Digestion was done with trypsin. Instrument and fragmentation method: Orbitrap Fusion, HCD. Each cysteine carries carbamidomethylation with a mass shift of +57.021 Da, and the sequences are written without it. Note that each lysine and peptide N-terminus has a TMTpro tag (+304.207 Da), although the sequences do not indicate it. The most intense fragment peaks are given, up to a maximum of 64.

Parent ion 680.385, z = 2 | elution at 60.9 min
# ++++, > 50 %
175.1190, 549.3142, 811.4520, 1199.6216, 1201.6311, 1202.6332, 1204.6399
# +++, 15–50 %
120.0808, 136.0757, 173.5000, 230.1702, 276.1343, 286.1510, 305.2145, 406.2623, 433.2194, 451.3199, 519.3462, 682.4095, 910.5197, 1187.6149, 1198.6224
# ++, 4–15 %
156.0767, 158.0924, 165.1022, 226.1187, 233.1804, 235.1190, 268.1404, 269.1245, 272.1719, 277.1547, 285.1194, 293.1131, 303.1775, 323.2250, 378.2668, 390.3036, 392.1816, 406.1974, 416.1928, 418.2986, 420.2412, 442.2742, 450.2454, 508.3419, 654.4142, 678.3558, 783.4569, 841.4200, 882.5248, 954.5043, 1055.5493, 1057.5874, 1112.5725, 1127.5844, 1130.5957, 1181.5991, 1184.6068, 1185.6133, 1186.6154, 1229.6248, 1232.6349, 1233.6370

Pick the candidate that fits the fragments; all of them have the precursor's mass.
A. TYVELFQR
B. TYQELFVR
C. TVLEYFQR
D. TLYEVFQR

It's D: TLYEVFQR. How many b and y ions match? 7 for A, 3 for B, 7 for C and 13 for D.

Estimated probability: 99%
Ions assigned:
175.1190  y1
303.1775  y2
450.2454  y3
549.3142  y4
678.3558  y5
841.4200  y6
954.5043  y7
406.2623  b1
519.3462  b2
682.4095  b3
811.4520  b4
910.5197  b5
1057.5874  b6
158.0924  y1-NH3
286.1510  y2-NH3
433.2194  y3-NH3
378.2668  a1
654.4142  a3
783.4569  a4
882.5248  a5
392.1816  int. YEV
406.1974  int. LYE
120.0808  imm(F)
136.0757  imm(Y)
305.2145  cleaved tag